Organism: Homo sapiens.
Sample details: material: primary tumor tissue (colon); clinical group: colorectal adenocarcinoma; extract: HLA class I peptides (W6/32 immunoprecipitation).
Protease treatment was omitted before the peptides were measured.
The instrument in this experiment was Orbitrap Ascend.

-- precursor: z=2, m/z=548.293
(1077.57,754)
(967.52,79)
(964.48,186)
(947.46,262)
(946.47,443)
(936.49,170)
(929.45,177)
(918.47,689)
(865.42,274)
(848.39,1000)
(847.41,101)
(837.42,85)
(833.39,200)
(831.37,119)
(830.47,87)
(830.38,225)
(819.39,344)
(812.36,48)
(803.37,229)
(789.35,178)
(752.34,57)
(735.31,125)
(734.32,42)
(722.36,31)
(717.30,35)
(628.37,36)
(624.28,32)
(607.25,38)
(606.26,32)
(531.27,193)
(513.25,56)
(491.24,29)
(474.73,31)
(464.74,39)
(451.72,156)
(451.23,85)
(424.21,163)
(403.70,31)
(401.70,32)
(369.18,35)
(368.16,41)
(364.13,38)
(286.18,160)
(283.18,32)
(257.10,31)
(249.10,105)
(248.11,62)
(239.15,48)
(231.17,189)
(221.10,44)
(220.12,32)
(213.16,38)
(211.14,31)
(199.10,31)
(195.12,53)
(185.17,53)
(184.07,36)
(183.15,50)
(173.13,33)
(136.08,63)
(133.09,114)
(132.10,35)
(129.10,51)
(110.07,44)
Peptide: QHDKDQLVL - 99%
Modifications: none
Formula: C47H78N14O16
Theoretical neutral mass: 1094.5720 Da
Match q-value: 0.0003
Protein's organism: Homo sapiens
Ions assigned:
ion	m/z
imm H	110.07
y1+	132.10
y2-H2O+	213.16
y2+	231.17
b2-H2O+	248.11
b2-NH3+	249.10
b3-NH3+	364.13
b6-NH3++	368.16
b7-H2O++	424.21
b4-H2O+	491.24
b5-H2O+	606.26
b5-NH3+	607.25
b5+	624.28
b6-H2O+	734.32
b6-NH3+	735.31
b6+	752.34
y7+	830.47
a7+	837.42
b7-H2O+	847.41
b7-NH3+	848.39
b7+	865.42
a8+	936.49
b8-H2O+	946.47
b8-NH3+	947.46
b8+	964.48
y8+	967.52